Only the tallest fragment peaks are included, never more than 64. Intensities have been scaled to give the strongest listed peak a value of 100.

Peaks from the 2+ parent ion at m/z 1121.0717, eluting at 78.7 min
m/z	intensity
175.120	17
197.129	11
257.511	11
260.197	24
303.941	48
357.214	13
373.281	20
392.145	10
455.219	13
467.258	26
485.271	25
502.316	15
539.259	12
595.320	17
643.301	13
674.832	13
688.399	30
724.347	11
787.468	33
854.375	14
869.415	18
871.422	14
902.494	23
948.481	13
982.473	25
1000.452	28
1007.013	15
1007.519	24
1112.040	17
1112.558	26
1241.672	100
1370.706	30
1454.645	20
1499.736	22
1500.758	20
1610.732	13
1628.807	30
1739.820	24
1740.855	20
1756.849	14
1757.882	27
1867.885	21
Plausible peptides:
  EVKQQEEEPEIDVWELLK: 0.99
Theoretical neutral mass: 2240.1212 Da
Mass error: +3.4 ppm
Explained intensity: 71%
Cleavages seen: 13 of 17
Protein match: Myosin-binding protein C, slow-type (Mybpc1, A0A571BEN1)
Location: 185-202
Observed mass: 2240.129 Da
Matched peaks: 260.20: y2; 373.28: y3; 502.32: y4; 688.40: y5; 787.47: y6; 902.49: y7; 1241.67: y10; 1370.71: y11; 1499.74: y12; 1628.81: y13; 1756.85: y14; 1007.01: y16++; 357.21: b3; 485.27: b4; 871.42: b7; 1000.45: b8; 1454.65: b12; 1739.82: b14; 1867.89: y15-NH3; 467.26: b4-H2O; 595.32: b5-H2O; 854.38: b7-NH3; 982.47: b16-H2O++; 1112.04: p-H2O++; 1112.56: p-NH3++; 1007.52: y16++ M+1

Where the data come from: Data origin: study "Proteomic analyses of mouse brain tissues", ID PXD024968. Biological source: Mus musculus. The digesting enzyme was trypsin. The spectra come from Q Exactive HF, and fragmentation was by HCD.